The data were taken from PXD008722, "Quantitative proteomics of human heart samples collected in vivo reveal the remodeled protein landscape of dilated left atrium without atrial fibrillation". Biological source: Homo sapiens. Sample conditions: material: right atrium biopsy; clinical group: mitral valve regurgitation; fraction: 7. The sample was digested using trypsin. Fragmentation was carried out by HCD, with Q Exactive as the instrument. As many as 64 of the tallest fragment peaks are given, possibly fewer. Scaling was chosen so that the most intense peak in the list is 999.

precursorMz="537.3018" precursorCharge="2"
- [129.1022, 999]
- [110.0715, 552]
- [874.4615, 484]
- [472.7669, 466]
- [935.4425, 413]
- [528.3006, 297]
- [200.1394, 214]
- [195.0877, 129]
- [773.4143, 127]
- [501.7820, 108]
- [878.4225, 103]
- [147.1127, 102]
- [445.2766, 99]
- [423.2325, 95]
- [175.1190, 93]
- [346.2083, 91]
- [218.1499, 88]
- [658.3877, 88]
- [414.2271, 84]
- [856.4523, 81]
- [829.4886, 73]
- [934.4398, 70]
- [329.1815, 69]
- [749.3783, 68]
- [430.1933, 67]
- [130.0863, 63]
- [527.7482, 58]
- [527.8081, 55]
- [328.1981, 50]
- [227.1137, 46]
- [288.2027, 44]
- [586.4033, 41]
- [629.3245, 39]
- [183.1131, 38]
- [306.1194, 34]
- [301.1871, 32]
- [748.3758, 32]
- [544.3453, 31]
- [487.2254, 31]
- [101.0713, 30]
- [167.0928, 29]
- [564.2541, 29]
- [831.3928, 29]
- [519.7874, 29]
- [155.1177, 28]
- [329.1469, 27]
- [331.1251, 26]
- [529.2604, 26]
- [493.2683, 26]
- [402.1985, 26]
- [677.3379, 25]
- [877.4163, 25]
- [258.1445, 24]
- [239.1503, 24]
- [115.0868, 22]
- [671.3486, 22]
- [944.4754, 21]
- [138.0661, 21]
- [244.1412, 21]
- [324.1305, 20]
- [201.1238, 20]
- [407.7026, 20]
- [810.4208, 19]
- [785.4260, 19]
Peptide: AKTDNVVQAK
Estimated probability: 0.99
Molecular formula: C45H80N14O16; Monoisotopic mass: 1072.5877 Da; Precursor error: +1.3 ppm; Share of listed intensity explained: 53%; Bond coverage: 9 of 9; Source protein: Nesprin-1 (SYNE1, Q8NF91); Location: 5450-5459; Organism: Homo sapiens; Precursor neutral mass: 1072.589 Da
Fragment annotation: 101.0713 imm. Q, 129.1022 y1-H2O, 130.0863 y1-NH3, 147.1127 y1, 183.1131 b2-NH3, 200.1394 b2, 201.1238 y2-NH3, 218.1499 y2, 301.1871 b3, 328.1981 y3-H2O, 329.1469 int DNV, 329.1815 y3-NH3, 331.1251 int TDN, 346.2083 y3, 430.1933 int TDNV, 445.2766 y4, 493.2683 y9-NH3++, 501.7820 y9++, 528.3006 precursor-H2O++, 544.3453 y5, 629.3245 b6, 658.3877 y6, 773.4143 y7, 856.4523 b8, 874.4615 y8
Probable co-eluting peptide: HGEC[+57.0215]AQTIR/2 at m/z 536.25, with 175.1190 y1, 195.0877 b2, 288.2027 y2, 324.1305 b3, 748.3758 y6, 877.4163 y7, 934.4398 y8